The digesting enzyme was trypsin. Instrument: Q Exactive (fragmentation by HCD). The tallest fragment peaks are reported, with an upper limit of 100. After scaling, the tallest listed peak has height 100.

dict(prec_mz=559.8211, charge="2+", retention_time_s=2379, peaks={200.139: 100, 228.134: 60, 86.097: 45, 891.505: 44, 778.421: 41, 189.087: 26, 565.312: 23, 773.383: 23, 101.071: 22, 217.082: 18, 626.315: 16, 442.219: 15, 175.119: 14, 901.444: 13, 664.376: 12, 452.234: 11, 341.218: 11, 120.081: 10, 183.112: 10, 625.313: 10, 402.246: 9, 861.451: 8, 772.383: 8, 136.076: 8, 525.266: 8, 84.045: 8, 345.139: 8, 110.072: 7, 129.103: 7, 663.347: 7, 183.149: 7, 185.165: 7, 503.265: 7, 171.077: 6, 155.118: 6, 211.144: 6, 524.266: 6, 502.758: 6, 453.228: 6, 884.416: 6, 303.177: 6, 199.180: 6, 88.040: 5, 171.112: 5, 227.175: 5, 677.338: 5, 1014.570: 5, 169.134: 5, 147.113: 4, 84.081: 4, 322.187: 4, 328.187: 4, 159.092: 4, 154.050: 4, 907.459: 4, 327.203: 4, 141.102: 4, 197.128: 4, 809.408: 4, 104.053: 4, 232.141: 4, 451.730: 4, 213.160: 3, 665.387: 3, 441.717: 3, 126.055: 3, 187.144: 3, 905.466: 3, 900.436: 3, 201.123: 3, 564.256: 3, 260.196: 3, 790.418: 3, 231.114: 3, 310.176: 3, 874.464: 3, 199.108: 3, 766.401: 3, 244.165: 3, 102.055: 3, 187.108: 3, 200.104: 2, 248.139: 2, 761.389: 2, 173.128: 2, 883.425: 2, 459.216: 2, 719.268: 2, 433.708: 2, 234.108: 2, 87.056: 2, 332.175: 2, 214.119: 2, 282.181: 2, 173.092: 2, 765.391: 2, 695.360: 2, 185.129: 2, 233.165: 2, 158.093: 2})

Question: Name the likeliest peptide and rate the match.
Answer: NIINVYVAGR
Est. probability: 0.99

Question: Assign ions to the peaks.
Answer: [(175.119, "y1 +R"), (232.141, "y2 +G"), (303.177, "y3 +A"), (402.246, "y4 +V"), (565.312, "y5 +Y"), (664.376, "y6 +V"), (778.421, "y7 +N"), (891.505, "y8 +I"), (228.134, "b2 +NI"), (341.218, "b3 +I"), (158.093, "y1-NH3"), (761.389, "y7-NH3"), (87.056, "a1"), (200.139, "a2"), (171.112, "internal VA"), (199.180, "internal II-CO"), (214.119, "internal NV"), (227.175, "internal II"), (327.203, "internal INV"), (86.097, "imm. L/I"), (136.076, "imm. Y")]

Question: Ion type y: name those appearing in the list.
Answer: y1, y2, y3, y4, y5, y6, y7 and y8.

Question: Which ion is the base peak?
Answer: m/z 200.139 corresponds to a2, i.e. the first 2 residues (NI), charge 1+, minus CO.

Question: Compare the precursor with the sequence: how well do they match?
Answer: Theoretical m/z 559.8195; mass error +2.9 ppm.